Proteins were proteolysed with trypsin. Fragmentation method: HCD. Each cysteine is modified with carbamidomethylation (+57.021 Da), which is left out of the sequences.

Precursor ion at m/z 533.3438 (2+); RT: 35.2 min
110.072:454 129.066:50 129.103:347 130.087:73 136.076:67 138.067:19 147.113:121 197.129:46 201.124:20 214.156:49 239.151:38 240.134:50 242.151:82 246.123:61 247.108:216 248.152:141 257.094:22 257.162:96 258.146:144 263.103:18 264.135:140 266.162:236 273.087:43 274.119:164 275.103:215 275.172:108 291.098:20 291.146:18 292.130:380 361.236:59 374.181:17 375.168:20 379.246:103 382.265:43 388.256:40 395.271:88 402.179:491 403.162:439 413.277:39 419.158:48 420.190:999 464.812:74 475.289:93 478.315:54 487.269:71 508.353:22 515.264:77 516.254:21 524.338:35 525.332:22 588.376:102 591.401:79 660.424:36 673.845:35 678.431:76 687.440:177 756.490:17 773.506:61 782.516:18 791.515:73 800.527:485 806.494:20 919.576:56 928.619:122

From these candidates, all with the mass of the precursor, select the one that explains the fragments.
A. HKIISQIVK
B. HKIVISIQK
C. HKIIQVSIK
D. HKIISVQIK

Answer: B (HKIVISIQK). The counts of b and y ions that match are 8 for A, 16 for B, 9 for C and 11 for D.

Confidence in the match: 99%
Assignments:
ion	m/z
y1	147.11
y2	275.17
y3	388.26
y4	475.29
y5	588.38
y6	687.44
y7	800.53
y8	928.62
y8(2+)	464.81
b2	266.16
b3	379.25
b4	478.32
b5	591.40
b6	678.43
b7	791.52
b8	919.58
y1-H2O	129.10
y1-NH3	130.09
y2-H2O	257.16
y2-NH3	258.15
y7-H2O	782.52
b2-H2O	248.15
b3-H2O	361.24
b6-H2O	660.42
b7-H2O	773.51
p-H2O(2+)	524.34
int. IVIS	413.28
H immonium	110.07